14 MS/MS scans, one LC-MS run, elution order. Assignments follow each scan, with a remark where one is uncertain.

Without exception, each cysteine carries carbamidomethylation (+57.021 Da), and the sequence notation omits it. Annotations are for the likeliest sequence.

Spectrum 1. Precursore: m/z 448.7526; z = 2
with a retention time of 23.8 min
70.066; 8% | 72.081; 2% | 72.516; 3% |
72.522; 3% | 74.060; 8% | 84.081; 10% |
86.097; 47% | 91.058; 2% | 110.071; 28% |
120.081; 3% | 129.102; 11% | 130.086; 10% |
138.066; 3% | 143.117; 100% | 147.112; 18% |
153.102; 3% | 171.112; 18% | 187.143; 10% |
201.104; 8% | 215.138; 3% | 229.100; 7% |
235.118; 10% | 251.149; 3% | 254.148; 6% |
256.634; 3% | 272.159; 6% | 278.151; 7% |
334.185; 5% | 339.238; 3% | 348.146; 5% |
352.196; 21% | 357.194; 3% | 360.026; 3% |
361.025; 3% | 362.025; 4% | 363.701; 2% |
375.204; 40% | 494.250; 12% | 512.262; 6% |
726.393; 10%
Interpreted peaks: 147.112 [y(1) +K], 278.151 [y(2) +M], 375.204 [y(3) +P], 512.262 [y(4) +H], 256.634 [y(4)++], 726.393 [y(6) +TL], 363.701 [y(6)++], 171.112 [b(2) +GL], 272.159 [b(3) +T], 129.102 [y(1)-H2O], 130.086 [y(1)-NH3], 357.194 [y(3)-H2O], 494.250 [y(4)-H2O], 153.102 [b(2)-H2O], 254.148 [b(3)-H2O], 143.117 [a(2)], 187.143 [LT-CO internal], 201.104 [PM-CO internal], 215.138 [LT internal], 229.100 [PM internal], 235.118 [HP internal], 251.149 [LH internal], 334.185 [TLH-H2O internal], 352.196 [TLH internal], 70.066 [P immonium], 74.060 [T immonium], 84.081 [K-NH3 immonium], 86.097 [L/I immonium], 110.071 [H immonium]
Likeliest peptide: GLTLHPMK
ID confidence: firm
Runners-up: n/a
Calculated monoisotopic mass: 895.4950 Da
Mass error: -4.8 ppm
Backbone bonds with an ion: 6 of 7
Taxon: Nitrospira moscoviensis
Precursor neutral mass: 895.491 Da

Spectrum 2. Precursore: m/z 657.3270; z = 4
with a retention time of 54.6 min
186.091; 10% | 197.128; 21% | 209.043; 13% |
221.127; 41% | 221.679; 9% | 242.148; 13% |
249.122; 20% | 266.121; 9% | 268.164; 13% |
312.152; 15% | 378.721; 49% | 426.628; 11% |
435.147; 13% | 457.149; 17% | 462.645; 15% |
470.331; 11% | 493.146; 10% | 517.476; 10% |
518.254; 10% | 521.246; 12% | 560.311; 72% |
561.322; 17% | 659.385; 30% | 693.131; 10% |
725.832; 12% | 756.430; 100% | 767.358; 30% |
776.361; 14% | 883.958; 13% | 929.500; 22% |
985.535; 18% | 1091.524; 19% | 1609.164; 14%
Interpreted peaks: 560.311 [y(5)], 659.385 [y(6) +V], 756.430 [y(7) +P], 378.721 [y(7)++], 985.535 [y(10) +GTA], 883.958 [y(16)++], 1091.524 [y(20)++], 249.122 [b(2) +FT], 221.127 [a(2)], 197.128 [PV internal], 268.164 [APV internal], 312.152 [PVN[Deamidated] internal]
Likeliest peptide: FTPVN[Deamidated]GQDHRLPYDGTAPVGTQVR
ID confidence: good
Runners-up: n/a
Calculated monoisotopic mass: 2625.2936 Da
Mass error: -5.6 ppm
Backbone bonds with an ion: 7 of 23
Taxon: Nitrospira moscoviensis
Precursor neutral mass: 2625.279 Da

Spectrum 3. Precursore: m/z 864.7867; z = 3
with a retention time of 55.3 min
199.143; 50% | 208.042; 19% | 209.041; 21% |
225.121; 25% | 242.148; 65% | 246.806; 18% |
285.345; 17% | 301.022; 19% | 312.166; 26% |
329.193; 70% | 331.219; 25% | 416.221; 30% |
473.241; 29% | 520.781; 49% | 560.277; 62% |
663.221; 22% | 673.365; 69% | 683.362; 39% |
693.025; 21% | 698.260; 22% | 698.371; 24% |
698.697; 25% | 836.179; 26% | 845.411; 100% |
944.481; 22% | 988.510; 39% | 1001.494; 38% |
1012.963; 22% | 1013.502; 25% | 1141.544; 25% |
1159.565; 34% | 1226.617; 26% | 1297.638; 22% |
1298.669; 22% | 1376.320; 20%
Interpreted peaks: 331.219 [y(2) +RR], 520.781 [y(9)++], 683.362 [y(12)++ +PID], 199.143 [b(2) +VV], 1226.617 [b(12)]
Likeliest peptide: VVVSDVPGTTRDPIDSLVTHGDRR isolated at M+1
ID confidence: tentative
Runners-up: n/a
Precursor neutral mass: 2591.338 Da (M+1 peak)

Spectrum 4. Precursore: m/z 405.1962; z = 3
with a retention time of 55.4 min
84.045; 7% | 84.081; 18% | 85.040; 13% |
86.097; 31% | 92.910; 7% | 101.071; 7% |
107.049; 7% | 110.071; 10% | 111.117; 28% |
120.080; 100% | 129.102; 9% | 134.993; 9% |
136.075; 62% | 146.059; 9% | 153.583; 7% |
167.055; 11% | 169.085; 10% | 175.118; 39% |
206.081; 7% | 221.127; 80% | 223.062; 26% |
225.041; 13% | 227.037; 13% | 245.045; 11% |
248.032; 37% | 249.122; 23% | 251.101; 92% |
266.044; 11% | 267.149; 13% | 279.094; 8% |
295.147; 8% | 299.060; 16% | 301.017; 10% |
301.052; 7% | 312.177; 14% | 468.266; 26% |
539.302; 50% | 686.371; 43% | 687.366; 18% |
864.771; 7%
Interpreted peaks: 175.118 [y(1) +R], 312.177 [y(2) +H], 468.266 [y(4) +GV], 539.302 [y(5) +A], 686.371 [y(6) +F], 279.094 [b(2) +DY], 295.147 [y(2)-NH3], 251.101 [a(2)], 221.127 [TF-CO internal], 249.122 [TF internal], 110.071 [H immonium], 120.080 [F immonium], 136.075 [Y immonium]
Likeliest peptide: DYTFFAGVHR isolated at M+1
ID confidence: firm
Runners-up: n/a
Calculated monoisotopic mass: 1211.5724 Da
Backbone bonds with an ion: 6 of 9
Taxon: Nitrospira moscoviensis
Precursor neutral mass: 1212.567 Da (M+1 peak)

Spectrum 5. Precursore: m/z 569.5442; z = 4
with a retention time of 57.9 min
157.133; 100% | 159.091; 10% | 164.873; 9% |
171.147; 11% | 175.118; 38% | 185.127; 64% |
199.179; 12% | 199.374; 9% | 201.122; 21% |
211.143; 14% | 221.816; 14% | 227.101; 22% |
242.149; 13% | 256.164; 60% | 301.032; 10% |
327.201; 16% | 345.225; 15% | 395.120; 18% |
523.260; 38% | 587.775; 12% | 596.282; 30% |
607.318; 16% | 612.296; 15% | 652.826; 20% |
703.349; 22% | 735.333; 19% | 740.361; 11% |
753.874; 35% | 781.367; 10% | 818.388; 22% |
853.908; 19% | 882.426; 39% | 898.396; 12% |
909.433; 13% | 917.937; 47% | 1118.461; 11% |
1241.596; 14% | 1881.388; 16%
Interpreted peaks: 175.118 [y(1) +R], 523.260 [y(5)], 735.333 [y(7) +PD], 898.396 [y(8) +Y], 596.282 [y(10)++ +HR], 652.826 [y(11)++ +L], 703.349 [y(12)++ +T], 753.874 [y(13)++ +T], 818.388 [y(14)++ +E], 853.908 [y(15)++ +A], 882.426 [y(16)++ +G], 917.937 [y(17)++ +A], 612.296 [y(17)+++], 185.127 [b(2) +AL], 256.164 [b(3) +A], 327.201 [b(4) +A], 587.775 [y(10)-NH3++], 909.433 [y(17)-NH3++], 157.133 [a(2)], 242.149 [LAG internal]
Likeliest peptide: ALAALAGAETTLHRYPDGGAYR isolated at M+1
ID confidence: firm
Runners-up: n/a
Calculated monoisotopic mass: 2273.1553 Da
Backbone bonds with an ion: 15 of 21
Taxon: Nitrospira moscoviensis
Precursor neutral mass: 2274.148 Da (M+1 peak)

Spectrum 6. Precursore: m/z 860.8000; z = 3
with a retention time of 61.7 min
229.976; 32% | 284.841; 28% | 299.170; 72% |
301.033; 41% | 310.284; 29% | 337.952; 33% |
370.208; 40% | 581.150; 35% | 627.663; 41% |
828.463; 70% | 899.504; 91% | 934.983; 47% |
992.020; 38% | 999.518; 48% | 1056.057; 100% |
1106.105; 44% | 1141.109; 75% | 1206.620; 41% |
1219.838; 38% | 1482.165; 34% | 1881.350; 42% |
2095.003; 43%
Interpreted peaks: 828.463 [y(8)], 899.504 [y(9) +A], 999.518 [y(18)++], 1056.057 [y(19)++ +L], 1141.109 [y(21)++ +AV], 299.170 [b(3) +VAQ], 370.208 [b(4) +A]
Likeliest peptide: VAQAVLELDREKDNVAAAQLAAQR isolated at M+1
ID confidence: good
Runners-up: n/a
Calculated monoisotopic mass: 2578.3827 Da
Backbone bonds with an ion: 6 of 23
Taxon: Nitrospira moscoviensis
Precursor neutral mass: 2579.378 Da (M+1 peak)

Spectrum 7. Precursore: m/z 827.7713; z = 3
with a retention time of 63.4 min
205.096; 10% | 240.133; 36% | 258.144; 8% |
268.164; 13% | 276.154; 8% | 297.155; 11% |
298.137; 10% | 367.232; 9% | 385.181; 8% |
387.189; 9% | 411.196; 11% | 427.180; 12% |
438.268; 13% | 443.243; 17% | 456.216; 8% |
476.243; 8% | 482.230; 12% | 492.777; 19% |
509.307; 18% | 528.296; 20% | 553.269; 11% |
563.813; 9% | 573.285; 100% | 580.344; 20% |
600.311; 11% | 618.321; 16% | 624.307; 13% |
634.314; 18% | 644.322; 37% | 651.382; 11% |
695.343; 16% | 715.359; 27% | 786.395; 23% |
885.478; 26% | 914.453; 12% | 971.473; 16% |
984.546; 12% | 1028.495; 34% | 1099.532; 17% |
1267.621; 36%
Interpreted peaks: no ion series assigned
Likeliest peptide: no peptide assigned
Precursor neutral mass: 2480.292 Da

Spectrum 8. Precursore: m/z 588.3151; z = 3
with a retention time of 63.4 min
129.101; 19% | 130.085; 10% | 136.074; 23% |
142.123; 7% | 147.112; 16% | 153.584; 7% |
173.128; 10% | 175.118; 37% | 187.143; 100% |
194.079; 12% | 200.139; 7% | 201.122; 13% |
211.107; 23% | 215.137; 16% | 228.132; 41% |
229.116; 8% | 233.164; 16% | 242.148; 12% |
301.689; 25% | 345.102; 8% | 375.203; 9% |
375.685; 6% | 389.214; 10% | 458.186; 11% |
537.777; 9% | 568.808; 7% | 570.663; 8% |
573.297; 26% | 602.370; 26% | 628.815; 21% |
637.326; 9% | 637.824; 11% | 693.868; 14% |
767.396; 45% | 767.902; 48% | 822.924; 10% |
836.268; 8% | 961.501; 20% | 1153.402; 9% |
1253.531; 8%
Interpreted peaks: 175.118 [y(1) +R], 602.370 [y(5)], 301.689 [y(5)++], 537.777 [y(9)++], 573.297 [y(10)++ +A], 637.326 [y(11)++ +Q], 693.868 [y(12)++ +L], 767.396 [y(13)++ +F], 228.132 [b(2) +VQ], 375.203 [b(3) +F], 628.815 [y(11)-NH3++], 822.924 [y(14)-NH3++], 211.107 [b(2)-NH3], 200.139 [a(2)], 187.143 [TL-CO internal], 201.122 [VE-CO internal], 215.137 [TL internal], 229.116 [VE internal], 242.148 [LQ internal], 389.214 [QFL internal], 637.824 [y(11)++ isotope], 767.902 [y(13)++ isotope]
Likeliest peptide: VQFLQAVEEDGTLRR isolated at M+2
ID confidence: firm
Runners-up: n/a
Calculated monoisotopic mass: 1759.9217 Da
Backbone bonds with an ion: 7 of 14
Taxon: Nitrospira moscoviensis
Precursor neutral mass: 1761.923 Da (M+2 peak)

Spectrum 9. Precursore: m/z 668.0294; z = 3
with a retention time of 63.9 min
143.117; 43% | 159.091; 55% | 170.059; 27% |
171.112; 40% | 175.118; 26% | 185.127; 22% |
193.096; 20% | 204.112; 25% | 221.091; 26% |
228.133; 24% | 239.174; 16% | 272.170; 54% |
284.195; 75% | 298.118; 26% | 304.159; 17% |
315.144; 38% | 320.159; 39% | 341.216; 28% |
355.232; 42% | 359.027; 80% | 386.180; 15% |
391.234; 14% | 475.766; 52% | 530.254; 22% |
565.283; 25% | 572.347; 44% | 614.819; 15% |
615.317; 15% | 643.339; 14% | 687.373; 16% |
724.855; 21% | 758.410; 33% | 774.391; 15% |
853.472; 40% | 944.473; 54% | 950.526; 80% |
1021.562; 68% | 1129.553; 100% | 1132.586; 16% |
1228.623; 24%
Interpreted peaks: 175.118 [y(1) +R], 272.170 [y(2) +P], 572.347 [y(5) +TAK], 687.373 [y(6) +D], 758.410 [y(7) +A], 944.473 [y(9) +GE], 1129.553 [y(11) +GQ], 565.283 [y(11)++], 1228.623 [y(12) +V], 614.819 [y(12)++], 724.855 [y(14)++ +GY], 774.391 [y(15)++ +V], 171.112 [b(2) +GL], 284.195 [b(3) +I], 355.232 [b(4) +A], 143.117 [a(2)], 185.127 [IA internal], 193.096 [GY-CO internal], 221.091 [GY internal], 320.159 [VGY internal], 615.317 [y(12)++ isotope]
Likeliest peptide: GLIAVVGYVGQGEADTAKPR isolated at M+1
ID confidence: firm
Runners-up: n/a
Calculated monoisotopic mass: 2000.0691 Da
Backbone bonds with an ion: 13 of 19
Taxon: Nitrospira moscoviensis
Precursor neutral mass: 2001.066 Da (M+1 peak)

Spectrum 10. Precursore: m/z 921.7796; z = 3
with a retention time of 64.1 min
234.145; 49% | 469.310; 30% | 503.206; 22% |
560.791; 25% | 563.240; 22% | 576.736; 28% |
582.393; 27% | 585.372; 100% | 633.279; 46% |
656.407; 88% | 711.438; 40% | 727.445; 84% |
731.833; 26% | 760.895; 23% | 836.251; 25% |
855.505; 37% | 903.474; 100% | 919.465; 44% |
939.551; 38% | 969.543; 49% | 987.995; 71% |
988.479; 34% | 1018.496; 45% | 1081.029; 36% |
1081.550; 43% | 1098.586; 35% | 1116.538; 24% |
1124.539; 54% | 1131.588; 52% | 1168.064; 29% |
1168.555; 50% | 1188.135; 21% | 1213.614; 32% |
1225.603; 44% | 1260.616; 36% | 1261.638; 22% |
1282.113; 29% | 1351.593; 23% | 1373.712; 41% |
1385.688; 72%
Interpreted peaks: no ion series assigned
Likeliest peptide: unassigned
Precursor neutral mass: 2762.317 Da

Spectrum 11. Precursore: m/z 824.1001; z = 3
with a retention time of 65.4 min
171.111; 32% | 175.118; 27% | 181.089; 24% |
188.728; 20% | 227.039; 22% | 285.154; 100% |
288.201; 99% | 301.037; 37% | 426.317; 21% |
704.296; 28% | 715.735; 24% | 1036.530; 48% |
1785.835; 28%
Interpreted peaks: 175.118 [y(1) +R], 288.201 [y(2) +I], 1036.530 [y(19)++], 171.111 [b(2) +GL], 285.154 [b(3) +N]
Likeliest peptide: GLNLPGTTISAPTLTDKDRDDIR isolated at M+1
ID confidence: tentative
Runners-up: n/a
Precursor neutral mass: 2469.278 Da (M+1 peak)

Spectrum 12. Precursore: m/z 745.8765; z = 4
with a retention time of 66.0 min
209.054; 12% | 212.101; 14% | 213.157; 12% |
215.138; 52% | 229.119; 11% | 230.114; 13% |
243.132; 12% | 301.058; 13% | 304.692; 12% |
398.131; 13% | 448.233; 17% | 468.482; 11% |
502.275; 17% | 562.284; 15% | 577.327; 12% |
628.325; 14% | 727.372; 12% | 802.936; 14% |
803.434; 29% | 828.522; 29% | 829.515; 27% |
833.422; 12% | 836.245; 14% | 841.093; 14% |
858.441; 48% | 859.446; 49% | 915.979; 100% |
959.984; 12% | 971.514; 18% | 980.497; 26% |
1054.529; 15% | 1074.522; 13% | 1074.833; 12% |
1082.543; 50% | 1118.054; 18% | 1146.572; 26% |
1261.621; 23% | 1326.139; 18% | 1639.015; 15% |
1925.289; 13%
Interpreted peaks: 448.233 [y(4)], 562.284 [y(5) +N], 833.422 [y(8) +GLT], 802.936 [y(15)++], 915.979 [y(17)++ +PE], 980.497 [y(18)++ +E], 1082.543 [y(20)++ +GF], 1118.054 [y(21)++ +A], 1146.572 [y(22)++ +G], 841.093 [y(24)+++ +DN], 215.138 [b(2) +LT], 858.441 [y(16)-H2O++], 971.514 [y(18)-H2O++], 243.132 [IE internal], 803.434 [y(15)++ isotope]
Likeliest peptide: LTIEDNGAGFEPEKRPVAGYGLTNMAAR isolated at M+3
ID confidence: good
Runners-up: n/a
Calculated monoisotopic mass: 2976.4764 Da
Backbone bonds with an ion: 11 of 27
Taxon: Nitrospira moscoviensis
Precursor neutral mass: 2979.477 Da (M+3 peak)

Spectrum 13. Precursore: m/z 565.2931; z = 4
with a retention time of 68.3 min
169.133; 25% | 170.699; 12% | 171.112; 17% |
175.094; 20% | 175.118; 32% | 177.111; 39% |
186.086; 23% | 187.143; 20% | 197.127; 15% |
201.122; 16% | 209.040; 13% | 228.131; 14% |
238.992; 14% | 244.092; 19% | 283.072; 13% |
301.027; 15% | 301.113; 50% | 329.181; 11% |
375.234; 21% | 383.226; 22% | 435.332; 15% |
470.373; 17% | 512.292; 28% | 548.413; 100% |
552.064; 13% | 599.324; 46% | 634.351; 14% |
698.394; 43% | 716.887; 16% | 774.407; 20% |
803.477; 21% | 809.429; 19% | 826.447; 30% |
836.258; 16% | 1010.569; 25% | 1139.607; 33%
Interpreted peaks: 175.118 [y(1) +R], 375.234 [y(3) +LS], 512.292 [y(4) +H], 599.324 [y(5) +S], 698.394 [y(6) +V], 826.447 [y(7) +Q], 1010.569 [y(9) +AL], 1139.607 [y(10) +E], 634.351 [y(11)++ +K], 171.112 [b(2) +IG], 809.429 [y(7)-NH3], 301.113 [GDQ internal], 329.181 [KEA internal]
Likeliest peptide: IGDQINADYKEALQVSHLSR isolated at M+1
ID confidence: firm
Runners-up: n/a
Calculated monoisotopic mass: 2256.1499 Da
Backbone bonds with an ion: 10 of 19
Taxon: Nitrospira moscoviensis
Precursor neutral mass: 2257.143 Da (M+1 peak)

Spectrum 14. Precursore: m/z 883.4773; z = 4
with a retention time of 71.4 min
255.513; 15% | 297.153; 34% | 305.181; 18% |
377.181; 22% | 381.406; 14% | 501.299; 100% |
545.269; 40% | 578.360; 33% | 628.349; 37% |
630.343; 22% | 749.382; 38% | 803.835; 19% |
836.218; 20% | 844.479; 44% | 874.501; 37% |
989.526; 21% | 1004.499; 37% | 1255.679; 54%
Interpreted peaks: 305.181 [y(3) +TGK], 501.299 [y(5) +PV], 630.343 [y(6) +E], 844.479 [y(8) +TL], 1255.679 [y(13)], 628.349 [y(13)++], 749.382 [b(8)], 1004.499 [b(11) +PSA], 989.526 [b(21)++], 377.181 [b(4)-H2O], 545.269 [b(6)-H2O], 297.153 [PAQ internal], 578.360 [PAKPLA internal]
Likeliest peptide: EPAPPASVPSAPAVEPAKPLAPAQPSAGVTLEPVTGK isolated at M+2
ID confidence: tentative
Runners-up: n/a
Precursor neutral mass: 3529.880 Da (M+2 peak)

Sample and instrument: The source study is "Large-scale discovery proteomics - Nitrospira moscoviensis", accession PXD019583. Species of origin: Nitrospira moscoviensis. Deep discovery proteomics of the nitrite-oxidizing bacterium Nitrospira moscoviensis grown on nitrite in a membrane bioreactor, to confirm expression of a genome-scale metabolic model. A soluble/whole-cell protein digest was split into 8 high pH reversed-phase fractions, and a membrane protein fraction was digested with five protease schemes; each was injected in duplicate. The sample: run type: fraction series; strain: M-1; genome: NZ_CP011801.1; material: cells; medium: NOB mineral salts medium with nitrite; setting: membrane bioreactor, steady state; extract: soluble protein fraction, high pH reversed-phase fractionated; fraction: high pH fraction 5. Digestion of the proteins employed trypsin. Instrument: Q Exactive.